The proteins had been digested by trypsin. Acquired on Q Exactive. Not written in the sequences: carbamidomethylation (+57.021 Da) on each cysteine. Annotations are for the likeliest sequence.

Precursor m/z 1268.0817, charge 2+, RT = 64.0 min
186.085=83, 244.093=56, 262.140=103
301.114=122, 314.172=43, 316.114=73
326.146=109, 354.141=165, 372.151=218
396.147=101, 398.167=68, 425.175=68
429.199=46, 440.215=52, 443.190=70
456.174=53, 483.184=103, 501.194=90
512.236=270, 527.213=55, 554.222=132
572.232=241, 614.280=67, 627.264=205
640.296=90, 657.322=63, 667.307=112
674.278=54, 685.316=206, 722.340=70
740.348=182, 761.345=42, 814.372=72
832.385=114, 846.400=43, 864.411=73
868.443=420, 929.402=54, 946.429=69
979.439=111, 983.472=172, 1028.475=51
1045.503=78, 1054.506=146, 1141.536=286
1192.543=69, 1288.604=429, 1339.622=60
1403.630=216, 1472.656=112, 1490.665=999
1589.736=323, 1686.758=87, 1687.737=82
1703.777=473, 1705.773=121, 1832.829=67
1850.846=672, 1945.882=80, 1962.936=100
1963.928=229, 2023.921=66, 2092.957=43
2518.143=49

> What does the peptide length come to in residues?
Length: 24 residues.

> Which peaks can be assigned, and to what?
262.140  y2 +DK
512.236  y4 +SY
627.264  y5 +D
740.348  y6 +L
868.443  y7 +K
983.472  y8 +D
1054.506  y9 +A
1141.536  y10 +S
1288.604  y11 +F
1403.630  y12 +D
1490.665  y13 +S
1589.736  y14 +V
1703.777  y15 +N
1850.846  y16 +F
1963.928  y17 +L
2092.957  y18 +E
186.085  b3 +AGG
372.151  b5 +AD
443.190  b6 +A
572.232  b7 +E
685.316  b8 +L
832.385  b9 +F
946.429  b10 +N
1045.503  b11 +V
2023.921  b20
722.340  y6-H2O
1472.656  y13-H2O
1686.758  y15-NH3
1832.829  y16-H2O
354.141  b5-H2O
425.175  b6-H2O
554.222  b7-H2O
667.307  b8-H2O
814.372  b9-H2O
929.402  b10-NH3
1028.475  b11-NH3
657.322  a8
244.093  int GAD
301.114  int GGAD
314.172  int AEL
316.114  int DAE
429.199  int DAEL

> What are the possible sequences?
AGGADAELFNVSDFSADKLDSYDK - confident, 98%

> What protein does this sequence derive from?
Flavodoxin (fldA, A0A0B7GTZ1, Treponema phagedenis), residues 28 to 51.

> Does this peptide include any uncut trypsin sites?
1, on the C-terminal side of K18.

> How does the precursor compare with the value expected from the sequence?
m/z calculated: 1268.0797. Resulting error: +1.6 ppm.